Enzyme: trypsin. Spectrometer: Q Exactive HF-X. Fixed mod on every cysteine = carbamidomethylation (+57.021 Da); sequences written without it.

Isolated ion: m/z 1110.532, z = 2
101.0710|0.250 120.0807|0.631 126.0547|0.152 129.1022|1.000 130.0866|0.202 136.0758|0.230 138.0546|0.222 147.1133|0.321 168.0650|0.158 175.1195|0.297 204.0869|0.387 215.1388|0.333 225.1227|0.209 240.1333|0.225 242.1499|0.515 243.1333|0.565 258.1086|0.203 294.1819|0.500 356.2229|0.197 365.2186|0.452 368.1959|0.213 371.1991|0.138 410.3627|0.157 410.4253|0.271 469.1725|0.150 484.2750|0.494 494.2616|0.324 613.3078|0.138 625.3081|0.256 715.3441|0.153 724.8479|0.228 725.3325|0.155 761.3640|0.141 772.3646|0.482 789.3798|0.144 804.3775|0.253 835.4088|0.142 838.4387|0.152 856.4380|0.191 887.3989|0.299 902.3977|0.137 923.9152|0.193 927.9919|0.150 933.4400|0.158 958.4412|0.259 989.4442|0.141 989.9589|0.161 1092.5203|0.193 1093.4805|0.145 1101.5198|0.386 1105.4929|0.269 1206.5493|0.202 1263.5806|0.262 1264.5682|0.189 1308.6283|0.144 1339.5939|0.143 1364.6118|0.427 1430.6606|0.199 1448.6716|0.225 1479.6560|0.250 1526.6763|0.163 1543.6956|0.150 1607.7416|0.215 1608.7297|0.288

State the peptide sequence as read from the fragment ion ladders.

With m/z 1110.532 and charge 2+, the precursor has a neutral mass of 2219.049 Da.

Take water plus a proton (19.018) as the start and read the y series from the C-terminus:
y1 147.1133: +128.0955 = K
y2 294.1819: +147.0686 = F
y3 365.2186: +71.0367 = A
y4 494.2616: +129.0430 = E
y5 625.3081: +131.0465 = M
y6 772.3646: +147.0565 = F
y7 887.3989: +115.0343 = D
y8 958.4412: +71.0423 = A
y9 1105.4929: +147.0517 = F
y10 1206.5493: +101.0564 = T
y11 1263.5806: +57.0313 = G
y12 1364.6118: +101.0312 = T
y13 1479.6560: +115.0442 = D
y14 1607.7416: +128.0856 = K
Mass difference, last y ion to MH+: 612.32 = residues not identified by this step

Beginning at a proton (1.007), read the b ions from the N-terminus:
b2 243.1333: +242.1260 = a gap (could be E + L/I, or K + N, in either order)
b3 356.2229: +113.0896 = L/I
b4 484.2750: +128.0521 = Q
b5 613.3078: +129.0328 = E
b7 856.4380: +243.1302 = a gap (could be D + K, or R + S, in either order)
b? 1448.6716: +592.2336 = residues not identified by this step

These singly charged ions give only part of the sequence: [242.1260]LQEKDTGTFADFMEAFK. Leu and Ile weigh the same, so both are written L.

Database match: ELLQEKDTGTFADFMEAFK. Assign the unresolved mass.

EL accounts for the 242.1260 gap (calc. 242.127).
The peptide's calculated mass is 2219.046 Da.

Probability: 0.99
Peak annotations: imm Q (101.0710) | imm F (120.0807) | y1-H2O (129.1022) | y1-NH3 (130.0866) | y1 (147.1133) | a2 (215.1388) | b2-H2O (225.1227) | internal LQ (242.1499) | b2 (243.1333) | internal QE (258.1086) | y2 (294.1819) | b3 (356.2229) | y3 (365.2186) | b4 (484.2750) | y4 (494.2616) | b5 (613.3078) | y5 (625.3081) | b13++ (724.8479) | y6 (772.3646) | b14-H2O++ (789.3798) | y14++ (804.3775) | b7-H2O (838.4387) | b7 (856.4380) | y7 (887.3989) | y16-H2O++ (923.9152) | y8 (958.4412) | p-H2O++ (1101.5198) | y9 (1105.4929) | y10 (1206.5493) | y11 (1263.5806) | y12 (1364.6118) | b13-H2O (1430.6606) | b13 (1448.6716) | y13 (1479.6560) | y14 (1607.7416)